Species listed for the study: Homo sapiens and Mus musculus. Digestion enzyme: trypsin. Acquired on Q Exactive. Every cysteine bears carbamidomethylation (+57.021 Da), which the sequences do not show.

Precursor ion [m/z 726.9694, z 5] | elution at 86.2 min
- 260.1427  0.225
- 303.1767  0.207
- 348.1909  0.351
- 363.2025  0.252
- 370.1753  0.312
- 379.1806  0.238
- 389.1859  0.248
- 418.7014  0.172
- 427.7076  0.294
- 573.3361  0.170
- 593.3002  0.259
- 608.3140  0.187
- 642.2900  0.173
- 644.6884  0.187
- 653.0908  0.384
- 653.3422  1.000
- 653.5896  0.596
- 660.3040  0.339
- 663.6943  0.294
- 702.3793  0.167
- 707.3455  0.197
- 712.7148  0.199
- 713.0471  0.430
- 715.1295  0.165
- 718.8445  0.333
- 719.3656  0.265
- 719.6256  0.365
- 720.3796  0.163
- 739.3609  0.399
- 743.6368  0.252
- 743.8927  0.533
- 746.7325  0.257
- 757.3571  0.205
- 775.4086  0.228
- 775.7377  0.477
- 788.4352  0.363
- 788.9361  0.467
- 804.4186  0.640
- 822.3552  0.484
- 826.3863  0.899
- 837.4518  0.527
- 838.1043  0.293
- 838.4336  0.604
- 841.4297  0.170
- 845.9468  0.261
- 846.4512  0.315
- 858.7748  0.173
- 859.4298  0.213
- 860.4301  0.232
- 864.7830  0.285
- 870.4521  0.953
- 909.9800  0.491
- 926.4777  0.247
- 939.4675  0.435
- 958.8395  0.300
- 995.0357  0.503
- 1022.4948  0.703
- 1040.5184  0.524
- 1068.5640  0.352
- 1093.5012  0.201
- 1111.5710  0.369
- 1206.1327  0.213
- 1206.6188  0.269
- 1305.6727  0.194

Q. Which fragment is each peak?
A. 260.14 = b(2), 363.20 = int PPPA, 370.18 = b(7)-H2O^2, 379.18 = b(7)^2, 389.19 = b(3), 418.70 = b(8)-H2O^2, 427.71 = b(8)^2, 573.34 = y(5), 642.29 = b(6)-H2O, 644.69 = y(17)^3, 660.30 = b(6), 663.69 = y(18)^3, 702.38 = y(6), 712.71 = y(19)^3, 713.05 = y(19)^3 M+1, 739.36 = b(15)-H2O^2, 757.36 = b(7), 775.41 = y(21)^3, 775.74 = y(21)^3 M+1, 788.44 = y(14)^2, 788.94 = y(14)^2 M+1, 804.42 = y(22)^3, 837.45 = y(15)-NH3^2, 838.10 = y(23)^3, 838.43 = y(23)^3 M+1, 845.95 = y(15)^2, 846.45 = y(15)^2 M+1, 870.45 = y(24)^3, 909.98 = y(16)^2, 926.48 = y(26)^3, 958.84 = y(27)^3, 995.04 = y(18)^2, 1022.49 = b(10), 1068.56 = y(19)^2, 1206.13 = y(22)^2

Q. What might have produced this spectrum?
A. MKEPSSPPPAPTSSTFGLQDGNLRAPHKESTLPR
Estimated confidence: almost certain
Probable second peptide in the scan: AGAGSATLSMAYAGAR [z=2] - 303.18 = y(3), 608.31 = y(6), 826.39 = y(8), 939.47 = y(9), 1040.52 = y(10)